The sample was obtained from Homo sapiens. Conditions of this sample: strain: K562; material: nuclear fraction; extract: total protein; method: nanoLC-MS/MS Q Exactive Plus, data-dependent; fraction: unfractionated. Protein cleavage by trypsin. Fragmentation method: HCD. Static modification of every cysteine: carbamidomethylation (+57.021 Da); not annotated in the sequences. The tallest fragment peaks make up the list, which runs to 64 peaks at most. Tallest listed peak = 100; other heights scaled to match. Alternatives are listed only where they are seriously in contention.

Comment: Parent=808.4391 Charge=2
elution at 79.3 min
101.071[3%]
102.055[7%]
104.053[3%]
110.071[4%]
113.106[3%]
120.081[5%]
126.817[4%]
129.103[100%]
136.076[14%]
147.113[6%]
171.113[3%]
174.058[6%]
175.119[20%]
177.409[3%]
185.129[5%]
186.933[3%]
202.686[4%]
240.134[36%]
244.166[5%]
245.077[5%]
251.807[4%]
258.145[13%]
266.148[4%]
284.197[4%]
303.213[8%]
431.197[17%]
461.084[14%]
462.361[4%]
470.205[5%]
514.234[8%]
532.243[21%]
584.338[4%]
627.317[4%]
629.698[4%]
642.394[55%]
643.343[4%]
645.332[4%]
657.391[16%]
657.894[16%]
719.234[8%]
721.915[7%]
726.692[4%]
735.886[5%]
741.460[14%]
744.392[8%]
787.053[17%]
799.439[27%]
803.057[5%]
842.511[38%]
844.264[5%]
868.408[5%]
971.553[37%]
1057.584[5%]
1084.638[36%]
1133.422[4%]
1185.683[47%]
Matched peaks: {"imm. E": 102.06, "imm. M": 104.05, "y1-H2O": 129.10, "y1": 147.11, "b1": 174.06, "int(EK-H2O)": 240.13, "int(EK)": 258.15, "y2": 303.21, "b3": 431.20, "b4-H2O": 514.23, "b4": 532.24, "y10-H2O^2": 584.34, "b5-H2O": 627.32, "y5": 642.39, "b5": 645.33, "y11^2": 657.39, "y11^2+i": 657.89, "y12^2": 721.92, "y6": 741.46, "prec-H2O^2": 799.44, "y7": 842.51, "y8": 971.55, "y9": 1084.64, "y10": 1185.68}
Putative peptide: (+42.01)-MEKTLETVPLERK [0.99]
Modifications: acetylation on the N-terminus | Formula: C70H122N18O23S | Monoisotopic mass: 1614.8651 Da | Matched intensity: 74% | Bond coverage: 10 of 12 | Species: Homo sapiens | Neutral mass: 1614.864 Da